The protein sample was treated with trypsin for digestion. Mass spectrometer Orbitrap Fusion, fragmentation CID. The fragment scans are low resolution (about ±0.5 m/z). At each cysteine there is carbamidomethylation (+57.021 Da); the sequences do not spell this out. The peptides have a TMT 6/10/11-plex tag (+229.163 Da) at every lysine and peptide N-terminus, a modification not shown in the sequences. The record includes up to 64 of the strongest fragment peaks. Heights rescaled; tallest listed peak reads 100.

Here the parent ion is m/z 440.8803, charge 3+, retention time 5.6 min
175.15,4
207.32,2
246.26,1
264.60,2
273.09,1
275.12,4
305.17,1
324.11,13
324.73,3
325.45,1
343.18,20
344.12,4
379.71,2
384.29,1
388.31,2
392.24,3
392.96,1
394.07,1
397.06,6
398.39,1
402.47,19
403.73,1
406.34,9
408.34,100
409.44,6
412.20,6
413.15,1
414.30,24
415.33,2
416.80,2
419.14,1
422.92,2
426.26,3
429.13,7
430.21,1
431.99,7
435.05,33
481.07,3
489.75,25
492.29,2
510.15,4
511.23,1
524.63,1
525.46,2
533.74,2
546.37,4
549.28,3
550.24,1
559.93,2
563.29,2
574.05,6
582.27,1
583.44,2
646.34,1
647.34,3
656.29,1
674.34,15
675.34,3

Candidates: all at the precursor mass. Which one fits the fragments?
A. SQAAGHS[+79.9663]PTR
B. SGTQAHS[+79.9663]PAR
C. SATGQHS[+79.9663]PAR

Answer C: SATGQHS[+79.9663]PAR. Matched b and y ions: 2 for A, 10 for B and 13 for C.

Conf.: 99%
Peak annotations: y1 = 175.15, y3 = 343.18, y4 = 510.15, y5 = 647.34, y5 2+ = 324.11, y7 2+ = 416.80, b4 = 546.37, b5 = 674.34, b6 2+ = 406.34, y4-H3PO4 = 412.20, y4-H2O = 492.29, y5-H3PO4 = 549.28, b7 2+ or b8-H3PO4 2+ = 489.75, precursor-H3PO4 3+ = 408.34, precursor-H2O 3+ = 435.05, y4-H3PO4 13C = 413.15, y4 13C = 511.23, y5-H3PO4 13C = 550.24, b5 13C = 675.34